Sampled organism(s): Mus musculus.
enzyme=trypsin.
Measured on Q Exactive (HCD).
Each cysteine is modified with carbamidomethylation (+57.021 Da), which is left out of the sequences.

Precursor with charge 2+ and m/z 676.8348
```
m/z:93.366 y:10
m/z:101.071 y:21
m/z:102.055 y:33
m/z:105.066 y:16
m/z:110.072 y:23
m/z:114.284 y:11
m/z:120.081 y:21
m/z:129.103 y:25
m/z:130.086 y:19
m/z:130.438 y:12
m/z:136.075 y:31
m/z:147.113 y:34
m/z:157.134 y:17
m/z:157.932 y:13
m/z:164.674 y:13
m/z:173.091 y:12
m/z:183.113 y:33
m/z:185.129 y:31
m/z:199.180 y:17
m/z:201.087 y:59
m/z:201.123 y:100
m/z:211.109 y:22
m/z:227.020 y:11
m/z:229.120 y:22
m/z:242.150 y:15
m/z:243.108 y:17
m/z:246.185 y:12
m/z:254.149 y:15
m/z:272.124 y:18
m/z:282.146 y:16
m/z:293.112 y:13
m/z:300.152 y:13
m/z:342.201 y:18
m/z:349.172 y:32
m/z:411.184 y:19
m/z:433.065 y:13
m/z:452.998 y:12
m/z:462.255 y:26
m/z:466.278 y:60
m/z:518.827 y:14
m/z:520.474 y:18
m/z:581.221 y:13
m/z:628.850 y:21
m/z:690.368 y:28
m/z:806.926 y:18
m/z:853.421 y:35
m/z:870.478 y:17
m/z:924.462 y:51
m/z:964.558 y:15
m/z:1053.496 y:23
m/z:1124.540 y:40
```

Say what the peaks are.
147.113 = y1 +K; 349.172 = y3 +SD; 462.255 = y4 +L; 690.368 = y6 +EV; 853.421 = y7 +Y; 924.462 = y8 +A; 1053.496 = y9 +E; 1124.540 = y10 +A; 229.120 = b2 +EV; 300.152 = b3 +A; 129.103 = y1-H2O; 130.086 = y1-NH3; 211.109 = b2-H2O; 282.146 = b3-H2O; 411.184 = b4-H2O; 102.055 = a1; 201.123 = a2; 173.091 = int(AE-CO); 201.087 = int(AE); 272.124 = int(AEA); 293.112 = int(YE); 342.201 = int(EVL); 136.075 = imm. Y

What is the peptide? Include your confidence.
#1 EVAEAYEVLSDK 99%

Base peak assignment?
The signal at m/z 201.123 corresponds to a2, namely the first 2 residues (EV), charge 1+, minus CO.

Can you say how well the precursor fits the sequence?
m/z (calc) = 676.8326; error = +3.2 ppm.